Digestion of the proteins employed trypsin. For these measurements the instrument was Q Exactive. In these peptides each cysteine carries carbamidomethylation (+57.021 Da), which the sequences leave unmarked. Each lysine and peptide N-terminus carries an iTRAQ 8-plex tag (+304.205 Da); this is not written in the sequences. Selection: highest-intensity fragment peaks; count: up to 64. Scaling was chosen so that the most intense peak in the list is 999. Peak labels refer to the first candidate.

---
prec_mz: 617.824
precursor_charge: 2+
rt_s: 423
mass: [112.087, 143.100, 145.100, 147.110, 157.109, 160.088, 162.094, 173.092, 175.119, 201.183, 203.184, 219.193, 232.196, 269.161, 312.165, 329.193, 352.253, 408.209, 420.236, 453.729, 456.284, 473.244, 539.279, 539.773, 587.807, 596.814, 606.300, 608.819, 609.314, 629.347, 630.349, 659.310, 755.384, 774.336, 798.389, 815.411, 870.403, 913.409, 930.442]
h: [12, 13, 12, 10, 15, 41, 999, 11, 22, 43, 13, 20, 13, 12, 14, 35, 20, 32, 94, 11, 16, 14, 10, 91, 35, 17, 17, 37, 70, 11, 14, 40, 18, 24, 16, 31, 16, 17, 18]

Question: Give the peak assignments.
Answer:
y1 +R: 175.12
y3 +PG: 329.19
y6 +SGR: 629.35
y8 +GE: 815.41
y8^2+: 408.21
b1 +D: 420.24
b3 +GE: 606.30
b6^2+ +SGR: 453.73
y1-H2O: 157.11
y3-NH3: 312.17
y8-NH3: 798.39
prec-H2O^2+: 608.82
prec-NH3^2+: 609.31
imm(R-NH3): 112.09

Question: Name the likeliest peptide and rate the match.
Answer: DGESGRPGR [0.95]

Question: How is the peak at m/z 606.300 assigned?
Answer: m/z 606.300 represents b3, namely the first 3 residues (DGE), charge 1+.